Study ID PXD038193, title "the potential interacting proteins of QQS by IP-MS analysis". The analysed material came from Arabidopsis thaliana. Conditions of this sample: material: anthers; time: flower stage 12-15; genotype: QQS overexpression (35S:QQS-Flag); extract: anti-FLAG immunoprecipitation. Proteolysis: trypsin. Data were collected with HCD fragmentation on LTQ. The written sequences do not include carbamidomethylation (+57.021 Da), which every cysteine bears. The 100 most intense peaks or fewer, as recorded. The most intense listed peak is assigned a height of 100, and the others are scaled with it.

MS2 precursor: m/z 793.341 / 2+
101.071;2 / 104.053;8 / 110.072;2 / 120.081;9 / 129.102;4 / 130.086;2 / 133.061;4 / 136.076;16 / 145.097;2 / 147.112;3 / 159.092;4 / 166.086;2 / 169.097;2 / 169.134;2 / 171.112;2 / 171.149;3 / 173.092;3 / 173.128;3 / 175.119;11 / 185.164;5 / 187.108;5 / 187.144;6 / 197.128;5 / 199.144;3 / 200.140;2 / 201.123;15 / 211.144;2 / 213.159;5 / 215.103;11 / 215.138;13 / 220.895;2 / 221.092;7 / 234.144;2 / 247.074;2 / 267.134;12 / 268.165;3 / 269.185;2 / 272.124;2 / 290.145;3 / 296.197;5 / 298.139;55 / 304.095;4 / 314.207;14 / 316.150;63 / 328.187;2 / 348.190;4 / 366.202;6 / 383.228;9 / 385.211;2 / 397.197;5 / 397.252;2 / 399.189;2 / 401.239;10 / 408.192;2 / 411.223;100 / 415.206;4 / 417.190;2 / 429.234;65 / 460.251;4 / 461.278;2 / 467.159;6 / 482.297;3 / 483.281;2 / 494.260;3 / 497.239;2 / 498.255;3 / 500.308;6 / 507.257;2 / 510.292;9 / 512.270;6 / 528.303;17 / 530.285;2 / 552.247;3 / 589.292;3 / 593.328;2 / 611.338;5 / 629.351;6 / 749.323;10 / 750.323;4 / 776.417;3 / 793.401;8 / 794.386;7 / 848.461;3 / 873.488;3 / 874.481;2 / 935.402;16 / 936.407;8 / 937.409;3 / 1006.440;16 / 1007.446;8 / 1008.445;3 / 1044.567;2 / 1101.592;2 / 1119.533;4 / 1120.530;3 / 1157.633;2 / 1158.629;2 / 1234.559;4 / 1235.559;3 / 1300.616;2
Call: YGMDLAWCEAVDR - 0.99
Modified residues: only the fixed ones; Explained intensity: 19%; Bond coverage: 10 of 12; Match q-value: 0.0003; Observed mass: 1584.667 Da; Order not shown by the fragments: Y1-G2, A10-V11
Interpreted peaks: imm(M) at 104.053, imm(Y) at 136.076, imm(W) at 159.092, y1 at 175.119, b2 at 221.092, y2 at 290.145, y4 at 460.251, b4 at 467.159, y5 at 589.292, y6 at 749.323, y6 M+1 at 750.323, y7 at 935.402, y7 M+1 at 936.407, y7 M+2 at 937.409, y8 at 1006.440, y8 M+1 at 1007.446, y8 M+2 at 1008.445, y9 at 1119.533, y9 M+1 at 1120.530, y10 at 1234.559, y10 M+1 at 1235.559
Apparently also in the isolation window: VASGLGNLGPLVVCTK (2+, m/z 792.94): y1 at 147.112, b2 at 171.112, y3 at 408.192, y4 at 507.257, y8 at 873.488, y11 at 1157.633